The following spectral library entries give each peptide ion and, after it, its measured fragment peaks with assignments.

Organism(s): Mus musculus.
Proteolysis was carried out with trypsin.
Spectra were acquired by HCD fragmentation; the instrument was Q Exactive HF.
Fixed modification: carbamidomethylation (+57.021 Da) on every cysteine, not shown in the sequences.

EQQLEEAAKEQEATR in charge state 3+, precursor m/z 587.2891
110.0716|19%
129.0661|30%
129.1025|68%
136.0756|11%
143.1181|18%
147.1127|13%
158.0926|19% = y1-NH3
171.1126|10%
175.1191|100% = y1
195.0760|9%
197.1286|16%
201.1232|10%
212.1028|9%
215.1388|13% = internal LE-CO
223.0709|9%
240.0980|37% = b2-H2O
240.1339|9%
241.0818|12% = b2-NH3
243.1341|22% = internal LE
259.0919|11% = internal EE
271.1761|9% = internal AAK
314.1711|22%
328.1973|10%
345.2249|34%
347.2028|15% = y3
351.1293|14%
368.1566|23% = b3-H2O
430.1945|11% = internal QEAT
431.1781|12%
476.2457|10% = y4
527.2482|20%
569.2672|14%
570.2537|23%
604.3074|21% = y5
733.3488|32% = y6
847.4468|10%
861.4393|15% = y7
891.4783|26%
932.4768|13% = y8
1003.5123|9% = y9
Confidence: 99%

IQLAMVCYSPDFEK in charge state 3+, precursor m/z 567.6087
116.0169|11%
119.0496|11%
120.0812|28% = immonium F
129.1027|20% = y1-H2O
130.0866|14% = y1-NH3
131.1182|12%
133.0434|46% = immonium C(cam)
136.0760|100% = immonium Y
147.1131|19% = y1
185.0925|12% = internal SP
185.1289|13% = internal LA
203.0853|10% = internal AM
213.0874|50% = internal PD
225.1238|12% = b2-NH3
235.1081|11%
242.1503|57% = b2
258.1453|19% = y2-H2O
271.1481|9%
276.1559|13% = y2
277.1187|10% = internal FE
296.1068|17%
300.1194|17% = internal SPD
313.1876|18% = internal QLA
316.1694|15% = internal LAM
351.2030|12%
355.2345|26% = b3
360.1560|24% = internal PDF
411.1340|10% = internal CYS
419.1929|9%
423.2245|36% = y3
426.2718|23% = b4
427.2021|10%
444.2284|11% = internal QLAM
461.2043|8%
489.1992|16% = internal PDFE
538.2521|18% = y4
557.3127|18% = b5
635.3052|61% = y5
722.3372|32% = y6
885.4009|16% = y7
Confidence: 99%

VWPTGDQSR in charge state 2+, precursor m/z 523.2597
110.0717|9%
112.0874|5% = immonium R-NH3
115.0216|8%
115.0870|6%
116.0710|5%
119.0495|12%
120.0811|5%
127.0869|29%
129.1026|12%
132.0810|7%
136.0759|100%
158.0927|10% = y1-NH3
159.0919|9% = immonium W
160.0429|5%
171.1131|12%
175.1192|27% = y1
178.0535|34%
187.0869|16%
193.0975|12%
199.1081|5%
215.1141|7%
227.1141|11%
232.1405|4%
233.0925|8%
246.0797|11%
258.1603|15% = a2
286.1551|5% = b2
329.1935|13%
390.2099|16% = y3
452.2256|23%
562.2592|15% = y5
590.3057|5%
615.2896|6%
645.3050|10%
663.3067|21% = y6
672.3110|9%
742.3502|4% = y7-H2O
760.3596|49% = y7
949.4160|4%
1046.4690|12%
Confidence: 99%

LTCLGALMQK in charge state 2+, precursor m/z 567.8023
110.0717|33%
119.0818|22%
120.0812|32%
129.1026|100% = y1-H2O
130.0866|40% = y1-NH3
133.0433|70% = immonium C(cam)
136.0759|61%
142.1229|54%
147.1130|54% = y1
152.1073|25%
157.1338|45%
169.1337|32%
183.1495|24%
185.1287|45%
187.1444|59% = a2
211.1444|37%
213.0872|34%
215.1394|24% = b2
217.1374|26%
242.1501|54% = internal LGA
244.1659|39%
246.1274|80%
257.1611|32% = y2-H2O
258.1452|62% = y2-NH3
260.1066|25%
266.1501|36%
275.1718|27% = y2
325.1873|61%
331.1435|26% = internal CLG
357.1599|34% = b3-H2O
358.2094|23%
406.2122|50% = y3
479.2622|25%
519.2969|35% = y4
647.3552|91% = y6
706.3891|39%
760.4401|49% = y7
804.2957|24%
837.4283|33%
920.4700|35% = y8
Confidence: 90%